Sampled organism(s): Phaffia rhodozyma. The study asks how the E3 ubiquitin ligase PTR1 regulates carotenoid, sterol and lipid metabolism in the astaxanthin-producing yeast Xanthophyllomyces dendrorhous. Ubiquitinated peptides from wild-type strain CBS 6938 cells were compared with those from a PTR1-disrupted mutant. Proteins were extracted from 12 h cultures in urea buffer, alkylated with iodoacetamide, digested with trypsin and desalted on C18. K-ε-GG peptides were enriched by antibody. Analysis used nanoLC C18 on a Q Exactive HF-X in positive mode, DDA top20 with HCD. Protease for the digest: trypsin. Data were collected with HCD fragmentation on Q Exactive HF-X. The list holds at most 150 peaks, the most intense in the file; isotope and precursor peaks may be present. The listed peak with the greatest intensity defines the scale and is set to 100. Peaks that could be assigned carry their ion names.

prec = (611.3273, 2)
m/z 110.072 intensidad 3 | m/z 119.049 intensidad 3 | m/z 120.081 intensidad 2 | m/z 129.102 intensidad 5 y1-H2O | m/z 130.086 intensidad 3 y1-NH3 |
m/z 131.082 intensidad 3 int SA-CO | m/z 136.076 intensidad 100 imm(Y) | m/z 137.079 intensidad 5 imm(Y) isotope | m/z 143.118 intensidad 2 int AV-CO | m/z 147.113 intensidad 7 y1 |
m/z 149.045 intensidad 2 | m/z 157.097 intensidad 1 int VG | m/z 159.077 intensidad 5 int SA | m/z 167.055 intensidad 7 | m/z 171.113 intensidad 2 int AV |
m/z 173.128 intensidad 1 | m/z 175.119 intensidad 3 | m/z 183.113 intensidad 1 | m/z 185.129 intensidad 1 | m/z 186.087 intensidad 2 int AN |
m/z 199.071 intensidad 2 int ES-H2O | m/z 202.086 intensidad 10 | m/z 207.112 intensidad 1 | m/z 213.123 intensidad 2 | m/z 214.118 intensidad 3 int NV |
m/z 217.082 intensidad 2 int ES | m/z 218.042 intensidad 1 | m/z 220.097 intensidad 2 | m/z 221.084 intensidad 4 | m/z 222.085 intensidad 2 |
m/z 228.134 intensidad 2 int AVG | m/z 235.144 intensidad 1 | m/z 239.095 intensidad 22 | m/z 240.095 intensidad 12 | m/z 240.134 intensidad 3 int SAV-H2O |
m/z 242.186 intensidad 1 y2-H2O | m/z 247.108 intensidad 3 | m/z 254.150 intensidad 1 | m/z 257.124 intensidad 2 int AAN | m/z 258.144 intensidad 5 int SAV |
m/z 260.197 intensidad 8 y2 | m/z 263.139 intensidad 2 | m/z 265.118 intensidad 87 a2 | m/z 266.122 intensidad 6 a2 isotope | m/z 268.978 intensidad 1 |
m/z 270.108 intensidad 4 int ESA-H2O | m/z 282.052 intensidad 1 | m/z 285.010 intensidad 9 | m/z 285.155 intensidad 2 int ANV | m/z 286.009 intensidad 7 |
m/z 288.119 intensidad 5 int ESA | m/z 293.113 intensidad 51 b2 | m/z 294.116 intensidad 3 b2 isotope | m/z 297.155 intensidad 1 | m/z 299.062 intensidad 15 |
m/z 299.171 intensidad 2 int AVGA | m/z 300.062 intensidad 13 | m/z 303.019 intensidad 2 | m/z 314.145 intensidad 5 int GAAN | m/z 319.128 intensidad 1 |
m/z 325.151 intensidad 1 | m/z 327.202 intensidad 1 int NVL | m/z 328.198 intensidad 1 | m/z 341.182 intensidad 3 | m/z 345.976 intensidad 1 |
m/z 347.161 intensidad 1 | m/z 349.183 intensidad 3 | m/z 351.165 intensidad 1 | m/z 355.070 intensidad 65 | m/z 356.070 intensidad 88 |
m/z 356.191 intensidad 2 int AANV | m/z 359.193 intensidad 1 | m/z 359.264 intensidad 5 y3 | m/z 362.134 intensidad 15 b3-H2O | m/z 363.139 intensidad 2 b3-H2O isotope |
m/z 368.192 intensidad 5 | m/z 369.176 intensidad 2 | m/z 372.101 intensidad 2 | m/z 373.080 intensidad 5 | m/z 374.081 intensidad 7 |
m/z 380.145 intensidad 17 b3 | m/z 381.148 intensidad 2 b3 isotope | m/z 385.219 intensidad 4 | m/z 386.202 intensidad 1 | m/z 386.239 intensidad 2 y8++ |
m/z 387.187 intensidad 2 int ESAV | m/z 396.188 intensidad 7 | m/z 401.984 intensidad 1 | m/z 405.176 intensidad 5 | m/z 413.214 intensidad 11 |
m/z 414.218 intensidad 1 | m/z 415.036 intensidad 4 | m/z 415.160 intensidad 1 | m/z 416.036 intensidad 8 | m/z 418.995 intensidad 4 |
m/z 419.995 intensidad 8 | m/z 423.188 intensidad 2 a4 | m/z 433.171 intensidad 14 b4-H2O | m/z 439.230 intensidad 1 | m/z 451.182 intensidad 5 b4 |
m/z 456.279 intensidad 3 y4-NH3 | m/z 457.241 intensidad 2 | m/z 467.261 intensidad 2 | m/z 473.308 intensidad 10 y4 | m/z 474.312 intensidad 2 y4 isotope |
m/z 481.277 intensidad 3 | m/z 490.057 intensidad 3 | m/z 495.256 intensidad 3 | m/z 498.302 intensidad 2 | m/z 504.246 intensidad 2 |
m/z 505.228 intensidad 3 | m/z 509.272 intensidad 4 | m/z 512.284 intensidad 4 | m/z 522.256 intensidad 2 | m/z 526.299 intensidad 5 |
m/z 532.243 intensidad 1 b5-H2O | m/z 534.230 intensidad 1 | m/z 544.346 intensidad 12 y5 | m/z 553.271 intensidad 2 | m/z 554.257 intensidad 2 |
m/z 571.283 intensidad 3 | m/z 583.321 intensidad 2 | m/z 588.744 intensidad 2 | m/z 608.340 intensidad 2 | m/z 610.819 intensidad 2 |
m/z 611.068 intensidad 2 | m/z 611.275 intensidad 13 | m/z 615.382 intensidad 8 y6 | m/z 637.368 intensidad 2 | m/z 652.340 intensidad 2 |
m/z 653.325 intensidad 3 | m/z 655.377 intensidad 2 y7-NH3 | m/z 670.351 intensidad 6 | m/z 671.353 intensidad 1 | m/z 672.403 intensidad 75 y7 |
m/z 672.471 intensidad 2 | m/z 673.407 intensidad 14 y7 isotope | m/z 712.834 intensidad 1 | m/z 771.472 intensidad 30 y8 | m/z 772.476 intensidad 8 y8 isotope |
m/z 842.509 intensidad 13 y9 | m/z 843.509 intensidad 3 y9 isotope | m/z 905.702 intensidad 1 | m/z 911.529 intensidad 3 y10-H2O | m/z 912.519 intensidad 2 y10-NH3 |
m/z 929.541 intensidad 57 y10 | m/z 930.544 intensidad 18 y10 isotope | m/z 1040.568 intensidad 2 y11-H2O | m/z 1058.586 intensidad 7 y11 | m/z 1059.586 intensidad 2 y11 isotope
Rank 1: YESAVGAANVLK, 0.99
Formula: C54H88N14O18
Precursor mass error: -0.0 ppm
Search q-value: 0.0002
Protein's organism: Phaffia rhodozyma